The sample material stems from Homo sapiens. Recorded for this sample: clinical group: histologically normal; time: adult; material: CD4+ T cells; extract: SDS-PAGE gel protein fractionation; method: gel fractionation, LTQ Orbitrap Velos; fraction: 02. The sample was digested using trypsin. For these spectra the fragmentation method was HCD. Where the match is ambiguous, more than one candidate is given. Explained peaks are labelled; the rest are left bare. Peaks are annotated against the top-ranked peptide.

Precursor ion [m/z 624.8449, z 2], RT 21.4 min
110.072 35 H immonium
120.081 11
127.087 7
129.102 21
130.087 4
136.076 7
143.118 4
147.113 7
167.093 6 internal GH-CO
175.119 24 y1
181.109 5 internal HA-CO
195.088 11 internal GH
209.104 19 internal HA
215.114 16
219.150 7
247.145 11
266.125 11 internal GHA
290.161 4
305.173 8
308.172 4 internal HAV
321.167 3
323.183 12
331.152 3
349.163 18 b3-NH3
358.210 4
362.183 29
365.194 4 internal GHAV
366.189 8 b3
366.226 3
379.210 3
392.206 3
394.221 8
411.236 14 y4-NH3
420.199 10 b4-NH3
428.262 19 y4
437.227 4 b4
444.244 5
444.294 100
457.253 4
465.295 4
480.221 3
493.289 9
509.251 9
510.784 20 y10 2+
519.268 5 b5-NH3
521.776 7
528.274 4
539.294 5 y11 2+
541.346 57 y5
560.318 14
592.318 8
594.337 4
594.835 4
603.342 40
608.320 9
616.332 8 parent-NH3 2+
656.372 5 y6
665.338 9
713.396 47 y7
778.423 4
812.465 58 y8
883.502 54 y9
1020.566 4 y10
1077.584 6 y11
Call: [Carbamyl]-KGHAVGDIPGVR
Certainty: 99%
Elemental formula: C53H89N19O16; Calculated mass: 1247.6735 Da; Share of listed intensity explained: 53%; Bond coverage: 9 of 11; From protein: Small ribosomal subunit protein uS12 (RPS23, P62266); Position in protein: 108-119; Taxon: Homo sapiens; Neutral mass: 1247.675 Da